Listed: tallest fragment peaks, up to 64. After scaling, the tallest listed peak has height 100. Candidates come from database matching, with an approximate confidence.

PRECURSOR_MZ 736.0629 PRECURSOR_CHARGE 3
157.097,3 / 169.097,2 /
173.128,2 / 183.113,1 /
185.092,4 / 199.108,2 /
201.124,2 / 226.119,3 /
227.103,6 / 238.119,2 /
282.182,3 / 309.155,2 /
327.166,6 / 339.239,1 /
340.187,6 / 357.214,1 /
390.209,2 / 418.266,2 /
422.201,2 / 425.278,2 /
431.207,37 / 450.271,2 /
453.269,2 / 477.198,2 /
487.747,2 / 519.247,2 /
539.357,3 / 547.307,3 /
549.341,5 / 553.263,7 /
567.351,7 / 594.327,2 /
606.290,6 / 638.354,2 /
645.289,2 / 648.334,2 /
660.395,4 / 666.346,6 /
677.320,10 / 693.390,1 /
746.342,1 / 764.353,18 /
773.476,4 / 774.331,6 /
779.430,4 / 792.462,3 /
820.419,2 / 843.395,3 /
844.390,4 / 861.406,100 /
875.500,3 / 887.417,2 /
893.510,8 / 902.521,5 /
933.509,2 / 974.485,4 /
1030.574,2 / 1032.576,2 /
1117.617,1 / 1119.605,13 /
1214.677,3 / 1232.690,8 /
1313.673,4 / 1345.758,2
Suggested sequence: VTVGPLPQTPELIPSASEQSR
Confidence in the match: very high, 99%
Calculated mass: 2205.1641 Da; Share of listed intensity explained: 84%; Taxon: Photorhabdus laumondii
Fragment assignments: 157.097 is int(VG), 173.128 is a2, 183.113 is b2-H2O, 185.092 is int(PS), 199.108 is int(TP), 201.124 is b2, 226.119 is int(PQ), 227.103 is int(PE), 282.182 is b3-H2O, 309.155 is int(PQT-H2O), 327.166 is int(PQT), 340.187 is int(PEL), 357.214 is b4, 390.209 is y3, 422.201 is y8-H2O++, 431.207 is y8++, 453.269 is int(PELI), 487.747 is y9++, 519.247 is y4, 539.357 is a6, 549.341 is b6-H2O, 553.263 is int(PQTPE), 567.351 is b6, 606.290 is y5, 648.334 is y12-H2O++, 666.346 is int(PQTPEL), 677.320 is y6, 746.342 is y7-H2O, 764.353 is y7, 792.462 is b8, 820.419 is y15++, 843.395 is y8-H2O, 844.390 is y8-H2O isotope, 861.406 is y8, 875.500 is b9-H2O, 893.510 is b9, 974.485 is y9, 1119.605 is b11, 1214.677 is b12-H2O, 1232.690 is b12, 1313.673 is y12

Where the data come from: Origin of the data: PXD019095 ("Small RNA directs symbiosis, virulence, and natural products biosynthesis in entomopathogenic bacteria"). The sample comes from Photorhabdus laumondii. Enzyme used for proteolysis: trypsin. Instrument | Q Exactive.